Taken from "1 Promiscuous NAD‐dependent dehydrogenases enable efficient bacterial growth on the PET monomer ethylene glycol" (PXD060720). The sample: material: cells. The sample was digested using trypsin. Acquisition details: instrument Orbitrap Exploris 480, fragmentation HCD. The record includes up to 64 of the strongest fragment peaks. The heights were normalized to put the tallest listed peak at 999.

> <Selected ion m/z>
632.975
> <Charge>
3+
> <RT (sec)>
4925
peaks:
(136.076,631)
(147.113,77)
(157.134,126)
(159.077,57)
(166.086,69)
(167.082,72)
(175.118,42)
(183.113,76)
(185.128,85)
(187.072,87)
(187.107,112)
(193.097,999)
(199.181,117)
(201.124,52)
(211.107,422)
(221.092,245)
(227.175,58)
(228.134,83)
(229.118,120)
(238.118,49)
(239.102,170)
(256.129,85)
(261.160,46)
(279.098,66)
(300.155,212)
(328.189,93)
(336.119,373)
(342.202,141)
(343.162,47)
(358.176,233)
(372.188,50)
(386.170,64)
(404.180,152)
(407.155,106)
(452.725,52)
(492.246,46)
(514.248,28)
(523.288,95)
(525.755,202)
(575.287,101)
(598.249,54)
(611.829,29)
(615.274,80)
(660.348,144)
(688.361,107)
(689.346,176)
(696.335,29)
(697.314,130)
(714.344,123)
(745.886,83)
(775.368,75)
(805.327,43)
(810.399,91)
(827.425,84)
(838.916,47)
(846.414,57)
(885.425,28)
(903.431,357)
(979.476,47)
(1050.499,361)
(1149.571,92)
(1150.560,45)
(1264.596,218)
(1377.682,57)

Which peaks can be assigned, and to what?
147.113 [y1] | 523.288 [y5] | 660.348 [y6] | 775.368 [y7] | 846.414 [y8] | 903.431 [y9] | 1050.499 [y10] | 525.755 [y10^2] | 1149.571 [y11] | 575.287 [y11^2] | 1264.596 [y12] | 1377.682 [y13] | 689.346 [y13^2] | 745.886 [y14^2] | 838.916 [y16^2] | 221.092 [b2] | 336.119 [b3] | 407.155 [b4] | 885.425 [y9-18] | 193.097 [a2] | 157.134 [int AL-28] | 159.077 [int DA-28] | 185.128 [int AL] | 187.072 [int DA] | 199.181 [int LI-28] | 201.124 [int ID-28] | 227.175 [int LI] | 229.118 [int ID] | 279.098 [int YD] | 300.155 [int DAL] | 328.189 [int IDV] | 342.202 [int LID] | 136.076 [Imm-Y]

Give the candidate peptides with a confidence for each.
{"GYDALIDVFGADHGGYVK": "99%"}

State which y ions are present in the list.
y1, y5, y6, y7, y8, y9, y10, y11, y12, y13, y14 and y16.

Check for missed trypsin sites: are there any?
None were missed.